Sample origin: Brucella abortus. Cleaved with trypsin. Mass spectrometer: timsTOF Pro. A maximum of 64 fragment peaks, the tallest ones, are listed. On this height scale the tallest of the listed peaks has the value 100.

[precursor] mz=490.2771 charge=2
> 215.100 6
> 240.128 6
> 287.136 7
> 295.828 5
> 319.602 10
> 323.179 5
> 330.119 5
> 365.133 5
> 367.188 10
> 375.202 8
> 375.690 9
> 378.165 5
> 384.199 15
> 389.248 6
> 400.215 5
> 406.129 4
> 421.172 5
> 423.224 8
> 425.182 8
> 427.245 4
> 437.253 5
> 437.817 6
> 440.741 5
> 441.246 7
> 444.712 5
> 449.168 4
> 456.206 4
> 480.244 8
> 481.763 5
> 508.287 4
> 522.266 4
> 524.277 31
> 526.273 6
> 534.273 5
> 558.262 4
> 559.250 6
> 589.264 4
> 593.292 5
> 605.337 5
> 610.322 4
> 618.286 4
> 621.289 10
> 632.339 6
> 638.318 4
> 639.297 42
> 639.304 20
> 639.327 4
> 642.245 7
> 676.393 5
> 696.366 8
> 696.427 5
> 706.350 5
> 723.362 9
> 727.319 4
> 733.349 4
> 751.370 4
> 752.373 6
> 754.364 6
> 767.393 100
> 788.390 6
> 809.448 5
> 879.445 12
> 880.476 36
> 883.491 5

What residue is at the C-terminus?
It is lysine (K).

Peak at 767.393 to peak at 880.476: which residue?
Measured gap 113.083 versus residue mass 113.084: a match to leucine or isoleucine (L/I).

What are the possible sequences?
- VIKDTFEK | 0.99

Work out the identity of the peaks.
mz,ion
375.690,y6-NH3^2
378.165,TFE internal
384.199,y6^2
423.224,y3
440.741,y7^2
481.763,precursor-NH3^2
621.289,y5-H2O
639.297,y5
767.393,y6
880.476,y7

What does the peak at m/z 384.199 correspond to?
It is y6^2 at m/z 384.199: the last 6 residues (KDTFEK), charge 2+.

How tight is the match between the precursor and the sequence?
The computed m/z is 490.2766; the error is therefore +1.1 ppm.

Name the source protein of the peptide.
Putative binding protein BruAb2_0648 (BruAb2_0648, Q577X5), residues 317 to 324.